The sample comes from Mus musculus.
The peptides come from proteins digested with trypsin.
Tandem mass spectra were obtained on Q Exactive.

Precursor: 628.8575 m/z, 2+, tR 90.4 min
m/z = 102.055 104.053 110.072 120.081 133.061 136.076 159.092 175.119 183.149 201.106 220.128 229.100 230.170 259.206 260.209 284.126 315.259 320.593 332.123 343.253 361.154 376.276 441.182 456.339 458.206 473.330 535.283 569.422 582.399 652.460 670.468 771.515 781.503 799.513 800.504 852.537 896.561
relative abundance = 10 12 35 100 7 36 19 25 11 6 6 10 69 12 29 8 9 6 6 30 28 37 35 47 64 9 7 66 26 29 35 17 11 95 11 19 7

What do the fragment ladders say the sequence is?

The precursor is at m/z 628.8575, its charge is 2+, and its neutral mass is 1255.700 Da.

y series, reading in from the C-terminus, initial value water plus a proton (19.018):
y1 133.061: +114.043 = N
y3 361.154: +228.093 = a gap (could be D + L/I, or E + V, or M + P, or N + N, in either order)
y4 458.206: +97.052 = P
The whole peptide (MH+) lies 798.50 above the last y ion, matching an open gap

b series from the N-terminal end, starting value H+ (1.007):
b1 343.253: +342.246 = L/I with the terminal +229.16
b2 456.339: +113.086 = L/I
b3 569.422: +113.083 = L/I
b4 670.468: +101.046 = T
b5 799.513: +129.045 = E
b6 896.561: +97.048 = P
Interval from the last b ion to the full peptide (MH+ less H2O): 342.14 = an open gap

These steps get as far as (tmt)-LLLTEP{228.093}N, leaving the gaps open. Any L could be I.

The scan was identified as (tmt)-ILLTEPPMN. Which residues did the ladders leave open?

Gap 228.093 -> PM (228.093)
Its calculated mass is 1255.705 Da, and the precursor gives 1255.700.

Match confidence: 0.99
Peak identities: imm(E) (102.055) | imm(M) (104.053) | y1 (133.061) | int. PM-CO (201.106) | int. PM (229.100) | intact tag (230.170) | a1 (315.259) | b1 (343.253) | y3 (361.154) | y4-NH3 (441.182) | b2 (456.339) | y4 (458.206) | b3 (569.422) | b4-H2O (652.460) | b4 (670.468) | a5 (771.515) | b5-H2O (781.503) | b5 (799.513) | b6 (896.561)